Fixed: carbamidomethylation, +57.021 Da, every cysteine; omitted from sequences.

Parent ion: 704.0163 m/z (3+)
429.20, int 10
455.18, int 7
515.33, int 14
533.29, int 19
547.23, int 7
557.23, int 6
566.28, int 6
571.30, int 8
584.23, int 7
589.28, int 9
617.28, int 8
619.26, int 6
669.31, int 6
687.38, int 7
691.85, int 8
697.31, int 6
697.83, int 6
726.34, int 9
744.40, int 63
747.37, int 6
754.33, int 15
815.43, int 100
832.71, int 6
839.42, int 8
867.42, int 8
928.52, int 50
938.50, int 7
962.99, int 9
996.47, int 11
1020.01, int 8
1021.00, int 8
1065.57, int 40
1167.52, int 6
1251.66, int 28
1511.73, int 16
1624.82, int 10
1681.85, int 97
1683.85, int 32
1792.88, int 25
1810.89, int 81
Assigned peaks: 515.33 y4 | 687.38 y6 | 744.40 y7 | 815.43 y8 | 928.52 y9 | 1065.57 y10 | 533.29 y10++ | 1251.66 y11 | 691.85 y12++ | 1511.73 y13 | 1624.82 y14 | 1681.85 y15 | 1810.89 y16 | 1020.01 y18++ | 429.20 b4 | 747.37 y13-H2O++ | 1792.88 y16-H2O | 584.23 internal EMWH
Sequence: ADIEGLEMWHLAGGDLNIR
Confidence: secure
Also possible: none
Formula: C92H144N26O29S; Error: -2.0 ppm; Bonds covered: 13 of 18; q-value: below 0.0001

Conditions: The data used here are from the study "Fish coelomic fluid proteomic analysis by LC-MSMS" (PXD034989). Digestion of the proteins employed trypsin. Spectra were acquired on timsTOF Pro.